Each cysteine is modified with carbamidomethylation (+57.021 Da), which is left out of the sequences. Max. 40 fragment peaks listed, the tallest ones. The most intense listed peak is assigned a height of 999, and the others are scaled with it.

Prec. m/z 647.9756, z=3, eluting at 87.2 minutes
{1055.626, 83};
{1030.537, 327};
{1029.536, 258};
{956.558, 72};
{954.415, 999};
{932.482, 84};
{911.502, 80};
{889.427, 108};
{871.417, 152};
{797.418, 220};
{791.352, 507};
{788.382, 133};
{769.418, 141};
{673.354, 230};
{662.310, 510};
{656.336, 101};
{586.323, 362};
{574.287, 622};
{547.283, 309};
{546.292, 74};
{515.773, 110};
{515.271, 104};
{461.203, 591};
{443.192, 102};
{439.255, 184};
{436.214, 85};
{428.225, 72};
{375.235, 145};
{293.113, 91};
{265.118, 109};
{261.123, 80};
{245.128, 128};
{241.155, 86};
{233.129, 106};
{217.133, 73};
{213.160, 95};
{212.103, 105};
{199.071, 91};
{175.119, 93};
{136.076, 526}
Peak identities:
175.119  y1 +R
375.235  y3 +SI
547.283  y5 +GD
662.310  y6 +D
791.352  y7 +E
954.415  y8 +Y
245.128  b2 +(+26)-FA
461.203  b4 +SE
574.287  b5 +I
673.354  b6 +V
788.382  b7 +D
889.427  b8 +T
443.192  b4-H2O
871.417  b8-H2O
217.133  a2
546.292  a5
213.160  int IV
265.118  int YE-CO
293.113  int YE
136.076  Y immonium
Possible identities:
1. (+26)-FASEIVDTVYEDGDSIR, 85%
Modified residues: an acetaldehyde adduct on the N-terminus | Mass error: +2.4 ppm | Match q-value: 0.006 | Residues whose order the peaks leave open: F1-A2, S3-E4, G13-D14, S15-I16

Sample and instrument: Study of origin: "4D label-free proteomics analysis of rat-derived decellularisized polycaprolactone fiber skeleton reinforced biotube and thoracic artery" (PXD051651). This sample is of Rattus norvegicus origin. Conditions of this sample: material: decellularized polycaprolactone fiber reinforced biotube. The sample was digested using trypsin. The instrument was Orbitrap Fusion, and the fragmentation method was HCD.